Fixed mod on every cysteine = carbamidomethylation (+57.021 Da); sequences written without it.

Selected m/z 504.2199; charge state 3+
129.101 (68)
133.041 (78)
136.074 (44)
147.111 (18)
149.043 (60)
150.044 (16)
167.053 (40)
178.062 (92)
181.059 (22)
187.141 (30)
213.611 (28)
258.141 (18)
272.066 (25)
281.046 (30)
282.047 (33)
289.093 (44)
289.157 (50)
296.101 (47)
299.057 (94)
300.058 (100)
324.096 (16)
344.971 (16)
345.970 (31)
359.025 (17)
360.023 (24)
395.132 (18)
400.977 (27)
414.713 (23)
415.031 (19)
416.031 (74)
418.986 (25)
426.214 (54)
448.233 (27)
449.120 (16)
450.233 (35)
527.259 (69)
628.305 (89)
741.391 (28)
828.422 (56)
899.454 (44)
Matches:
- CQCYASLTTHGGR: 0.99
Modifications: only the fixed ones
Formula: C60H95N21O21S2
Calculated mass: 1509.6453 Da
Precursor error: -4.9 ppm
Intensity explained: 46%
Bonds covered: 9 of 12
Stretches of unproven order: C1-Q2, G11-R13
Peak annotations: {"a1": 133.041, "Imm-Y": 136.074, "y4²⁺": 213.611, "b2-NH3": 272.066, "b2": 289.093, "y3": 289.157, "int. CY-CO": 296.101, "int. CY": 324.096, "int. CYA": 395.132, "y8²⁺": 414.713, "y4": 426.214, "b3": 449.120, "y9²⁺": 450.233, "y5": 527.259, "y6": 628.305, "y7": 741.391, "y8": 828.422, "y9": 899.454}

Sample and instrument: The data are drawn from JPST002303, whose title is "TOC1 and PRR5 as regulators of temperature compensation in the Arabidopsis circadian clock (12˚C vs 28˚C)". Origin (species): Arabidopsis thaliana. The study asks how the Arabidopsis circadian clock keeps a period near 24 h across ambient temperatures, focusing on the clock proteins TOC1 and PRR5 and their temperature-dependent degradation by the E3 ligase LKP2. These proteomics runs compare plants at 12 °C and 28 °C. Digestion enzyme: trypsin. Fragment spectra were generated by HCD and measured on Orbitrap Exploris 480.